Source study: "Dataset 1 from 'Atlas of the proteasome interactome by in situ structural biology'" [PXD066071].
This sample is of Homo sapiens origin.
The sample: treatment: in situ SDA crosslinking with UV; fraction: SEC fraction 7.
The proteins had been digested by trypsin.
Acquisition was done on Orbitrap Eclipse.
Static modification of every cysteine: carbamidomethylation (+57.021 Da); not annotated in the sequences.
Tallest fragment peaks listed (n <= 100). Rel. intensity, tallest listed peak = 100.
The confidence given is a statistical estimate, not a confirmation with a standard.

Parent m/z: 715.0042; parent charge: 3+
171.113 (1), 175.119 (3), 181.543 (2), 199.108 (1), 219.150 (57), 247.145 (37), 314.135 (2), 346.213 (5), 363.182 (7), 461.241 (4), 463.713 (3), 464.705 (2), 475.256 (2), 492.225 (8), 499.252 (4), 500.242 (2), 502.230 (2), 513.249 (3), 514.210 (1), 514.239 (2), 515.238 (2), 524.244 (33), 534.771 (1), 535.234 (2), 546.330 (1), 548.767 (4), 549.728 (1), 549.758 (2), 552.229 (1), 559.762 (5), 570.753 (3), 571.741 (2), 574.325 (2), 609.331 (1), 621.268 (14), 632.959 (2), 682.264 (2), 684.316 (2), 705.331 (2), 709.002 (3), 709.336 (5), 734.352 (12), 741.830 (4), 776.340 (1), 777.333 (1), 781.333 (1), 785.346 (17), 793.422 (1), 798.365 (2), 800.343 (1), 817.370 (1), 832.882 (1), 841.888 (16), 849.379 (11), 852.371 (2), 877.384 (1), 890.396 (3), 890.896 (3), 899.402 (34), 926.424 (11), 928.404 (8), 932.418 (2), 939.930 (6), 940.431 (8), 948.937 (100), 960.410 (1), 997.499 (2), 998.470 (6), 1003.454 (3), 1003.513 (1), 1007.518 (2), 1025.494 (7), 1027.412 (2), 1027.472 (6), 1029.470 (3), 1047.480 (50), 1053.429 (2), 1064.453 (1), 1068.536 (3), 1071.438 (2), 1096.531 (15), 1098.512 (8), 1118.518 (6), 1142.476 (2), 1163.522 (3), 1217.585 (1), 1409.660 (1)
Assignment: FVVDLSDQVAPTDIEEGMR plus a sodium ion in place of a proton (+21.982 Da), site not determined (prob. 0.90)
Precursor neutral mass: 2141.991 Da
Explained peaks: y1 +R (175.119) | y3 +GM (363.182) | y4 +E (492.225) | y5 +E (621.268) | y6 +I (734.352) | y7 +D (849.379) | y9 +PT (1047.480) | y9^2+ (524.244) | y10 +A (1118.518) | y10^2+ (559.762) | y11 +V (1217.585) | y13^2+ +D[Cation:Na]Q (741.830) | y14^2+ +S (785.346) | y15^2+ +L (841.888) | y16^2+ +D (899.402) | y17^2+ +V (948.937) | y17^3+ (632.959) | y18^2+ +V (998.470) | b2 +FV (247.145) | b3 +V (346.213) | b4 +D (461.241) | b5 +L (574.325) | b7 +SD[Cation:Na] (798.365) | b8 +Q (926.424) | b9 +V (1025.494) | b10 +A (1096.531) | b13 +PTD (1409.660) | y8-H2O (932.418) | y9-H2O (1029.470) | y9-H2O^2+ (515.238) | y14-H2O^2+ (776.340) | y15-H2O^2+ (832.882) | y16-H2O^2+ (890.396) | y16-NH3^2+ (890.896) | y17-H2O^2+ (939.930) | y17-NH3^2+ (940.431) | a2 (219.150) | a5 (546.330) | a9 (997.499) | a10 (1068.536) | prec-H2O^3+ (709.002) | prec-NH3^3+ (709.336) | VA internal (171.113) | PT internal (199.108) | PTD internal (314.135)